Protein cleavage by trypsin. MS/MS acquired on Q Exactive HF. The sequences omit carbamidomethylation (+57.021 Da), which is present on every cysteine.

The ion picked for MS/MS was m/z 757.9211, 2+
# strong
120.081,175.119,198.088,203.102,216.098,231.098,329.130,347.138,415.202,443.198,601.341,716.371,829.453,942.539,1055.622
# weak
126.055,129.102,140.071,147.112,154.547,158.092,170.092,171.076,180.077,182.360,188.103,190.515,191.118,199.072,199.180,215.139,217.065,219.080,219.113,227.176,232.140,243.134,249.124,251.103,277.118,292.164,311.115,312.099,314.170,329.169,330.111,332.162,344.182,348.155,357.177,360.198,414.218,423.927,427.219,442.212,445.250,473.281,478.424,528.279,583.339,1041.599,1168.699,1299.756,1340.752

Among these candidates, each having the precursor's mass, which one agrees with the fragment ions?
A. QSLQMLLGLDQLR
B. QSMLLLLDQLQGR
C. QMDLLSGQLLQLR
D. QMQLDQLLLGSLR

The answer is QSMLLLLDQLQGR, option B. Count of matched b and y ions: 3 for A, 13 for B, 1 for C and 1 for D.

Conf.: near certain
Peak annotations:
m/z 175.119: y1 +R
m/z 232.140: y2 +G
m/z 360.198: y3 +Q
m/z 473.281: y4 +L
m/z 601.341: y5 +Q
m/z 716.371: y6 +D
m/z 829.453: y7 +L
m/z 942.539: y8 +L
m/z 1055.622: y9 +L
m/z 1168.699: y10 +L
m/z 1299.756: y11 +M
m/z 216.098: b2 +QS
m/z 347.138: b3 +M
m/z 158.092: y1-NH3
m/z 198.088: b2-H2O
m/z 199.072: b2-NH3
m/z 329.130: b3-H2O
m/z 330.111: b3-NH3
m/z 442.212: b4-H2O
m/z 443.198: b4-NH3
m/z 188.103: a2
m/z 199.180: internal-LL-CO
m/z 219.080: internal-SM
m/z 227.176: internal-LL
m/z 332.162: internal-SML
m/z 357.177: internal-LDQ
m/z 445.250: internal-SMLL